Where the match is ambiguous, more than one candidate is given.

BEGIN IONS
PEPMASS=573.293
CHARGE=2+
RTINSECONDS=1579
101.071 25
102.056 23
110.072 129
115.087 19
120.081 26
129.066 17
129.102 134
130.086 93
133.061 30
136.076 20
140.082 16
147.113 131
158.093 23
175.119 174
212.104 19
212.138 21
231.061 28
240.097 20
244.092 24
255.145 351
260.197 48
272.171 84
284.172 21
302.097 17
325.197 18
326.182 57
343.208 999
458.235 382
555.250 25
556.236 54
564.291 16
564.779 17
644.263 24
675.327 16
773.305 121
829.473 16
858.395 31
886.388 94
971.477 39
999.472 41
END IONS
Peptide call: RDNEEELLK
Est. probability: 98%
Mods: none; Theoretical neutral mass: 1144.5724 Da; Bonds covered: 4 of 8; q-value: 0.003; Protein match: Isoform 3 of Dystonin (DST, Q03001-3); Organism: Homo sapiens; Precursor neutral mass: 1144.571 Da; Order not shown by the fragments: R1-E5
Interpreted peaks:
m/z 102.056: imm. E
m/z 129.102: y1-H2O
m/z 130.086: y1-NH3
m/z 147.113: y1
m/z 260.197: y2
m/z 564.291: prec-H2O++
m/z 564.779: prec-NH3++
m/z 644.263: b5
m/z 773.305: b6
m/z 858.395: a7
m/z 886.388: b7
m/z 971.477: a8
m/z 999.472: b8

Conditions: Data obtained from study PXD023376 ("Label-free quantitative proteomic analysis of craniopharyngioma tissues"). Sample origin: Homo sapiens. Conditions of this sample: material: tumor tissue; clinical group: adamantinomatous craniopharyngioma. Protease used: trypsin. The mass spectrometer used was Q Exactive Plus, with HCD as the fragmentation method.